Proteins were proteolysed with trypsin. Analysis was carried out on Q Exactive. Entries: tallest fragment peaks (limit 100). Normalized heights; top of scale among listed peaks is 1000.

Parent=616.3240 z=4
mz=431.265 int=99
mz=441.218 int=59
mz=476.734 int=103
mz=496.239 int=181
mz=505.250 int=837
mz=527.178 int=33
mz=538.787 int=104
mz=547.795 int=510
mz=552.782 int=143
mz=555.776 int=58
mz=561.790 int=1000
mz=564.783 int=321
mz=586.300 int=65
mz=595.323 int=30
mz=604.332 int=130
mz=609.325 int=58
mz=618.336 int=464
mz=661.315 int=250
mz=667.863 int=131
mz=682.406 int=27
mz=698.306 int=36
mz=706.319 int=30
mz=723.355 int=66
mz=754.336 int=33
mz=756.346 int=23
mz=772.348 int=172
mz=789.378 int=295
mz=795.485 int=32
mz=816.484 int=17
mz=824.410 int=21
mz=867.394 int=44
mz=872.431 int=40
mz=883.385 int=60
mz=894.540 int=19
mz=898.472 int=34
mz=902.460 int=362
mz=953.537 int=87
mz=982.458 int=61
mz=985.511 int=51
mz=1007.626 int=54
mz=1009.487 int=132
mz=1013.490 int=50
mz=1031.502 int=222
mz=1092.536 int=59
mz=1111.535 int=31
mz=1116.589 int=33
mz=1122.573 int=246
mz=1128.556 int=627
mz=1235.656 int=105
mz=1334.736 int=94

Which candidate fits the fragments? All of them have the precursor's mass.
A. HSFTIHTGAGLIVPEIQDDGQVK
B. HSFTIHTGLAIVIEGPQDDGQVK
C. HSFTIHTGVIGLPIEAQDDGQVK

A
Tally of matched b and y ions: 20 for A, 7 for B and 7 for C.

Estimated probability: 99%
Fragment assignments: 431.265 y4; 441.218 b8²⁺; 476.734 b9²⁺; 496.239 b10-H2O²⁺; 505.250 b10²⁺; 552.782 b11-H2O²⁺; 555.776 y10-H2O²⁺; 561.790 b11²⁺; 564.783 y10²⁺; 586.300 b5; 609.325 b12-H2O²⁺; 618.336 b12²⁺; 661.315 y6; 667.863 b13²⁺; 698.306 int PEIQDD; 723.355 b6; 772.348 y7-NH3; 789.378 y7; 824.410 b7; 902.460 y8; 1009.487 b10; 1013.490 y9-H2O; 1031.502 y9; 1111.535 y10-NH3; 1122.573 b11; 1128.556 y10; 1235.656 b12; 1334.736 b13